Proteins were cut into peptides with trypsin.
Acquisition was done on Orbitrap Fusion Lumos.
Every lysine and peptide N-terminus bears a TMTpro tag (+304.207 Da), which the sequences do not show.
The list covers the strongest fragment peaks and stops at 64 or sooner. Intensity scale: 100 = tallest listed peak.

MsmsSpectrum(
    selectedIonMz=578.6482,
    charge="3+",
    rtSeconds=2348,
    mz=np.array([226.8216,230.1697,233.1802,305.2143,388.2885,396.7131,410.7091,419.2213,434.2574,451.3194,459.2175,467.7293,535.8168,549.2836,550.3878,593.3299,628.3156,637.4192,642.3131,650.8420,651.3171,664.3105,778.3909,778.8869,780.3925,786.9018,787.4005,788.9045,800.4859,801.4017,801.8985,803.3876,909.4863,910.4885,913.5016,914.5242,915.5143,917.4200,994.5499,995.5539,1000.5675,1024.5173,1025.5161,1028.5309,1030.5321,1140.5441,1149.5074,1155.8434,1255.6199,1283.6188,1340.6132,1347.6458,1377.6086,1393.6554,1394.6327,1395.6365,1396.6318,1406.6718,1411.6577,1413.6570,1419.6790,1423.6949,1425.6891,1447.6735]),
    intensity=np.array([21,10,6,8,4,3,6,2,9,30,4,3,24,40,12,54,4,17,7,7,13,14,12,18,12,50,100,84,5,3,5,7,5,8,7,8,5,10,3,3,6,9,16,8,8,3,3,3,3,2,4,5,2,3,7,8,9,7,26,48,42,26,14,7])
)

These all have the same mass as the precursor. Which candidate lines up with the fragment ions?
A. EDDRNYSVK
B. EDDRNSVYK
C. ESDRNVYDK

The answer is A. The b and y ion matches total 15 for A, 13 for B and 6 for C.

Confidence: 0.99
Ion assignments: whole tag 305.2143 | b4²⁺ 410.7091 | b1 434.2574 | y1 451.3194 | b5-NH3²⁺ 459.2175 | b5²⁺ 467.7293 | y6²⁺ 535.8168 | b2 549.2836 | y2 550.3878 | y7²⁺ 593.3299 | y3 637.4192 | b8²⁺ 642.3131 | y8²⁺ 650.8420 | b3 664.3105 | y4 800.4859 | b4-NH3 803.3876 | y5 914.5242 | b5-NH3 917.4200 | a8 1255.6199 | b8 1283.6188